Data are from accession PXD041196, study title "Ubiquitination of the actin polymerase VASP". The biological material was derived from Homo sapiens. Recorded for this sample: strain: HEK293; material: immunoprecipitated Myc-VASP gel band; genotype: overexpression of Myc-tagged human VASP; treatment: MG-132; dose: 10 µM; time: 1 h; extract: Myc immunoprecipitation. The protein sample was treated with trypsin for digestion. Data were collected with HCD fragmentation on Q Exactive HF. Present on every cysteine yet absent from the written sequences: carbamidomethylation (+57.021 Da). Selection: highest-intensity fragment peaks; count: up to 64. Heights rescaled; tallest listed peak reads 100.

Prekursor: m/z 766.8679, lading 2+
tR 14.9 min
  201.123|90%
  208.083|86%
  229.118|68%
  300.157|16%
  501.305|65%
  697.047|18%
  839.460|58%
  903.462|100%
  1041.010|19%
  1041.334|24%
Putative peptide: DIADSQPM[+15.9949]SAPVASK, 90%
PTMs: oxidation on M8; Error: +1.6 ppm; Intensity explained: 73%; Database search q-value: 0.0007; Precursor neutral mass: 1531.721 Da; Order not shown by the fragments: D1-I2, D4-Q6, P7-A10, P11-K15
Annotated peaks:
903.46	y(9)
201.12	a(2)
229.12	b(2)
501.31	y(5)
839.46	y(9)-CH4SO
300.16	b(3)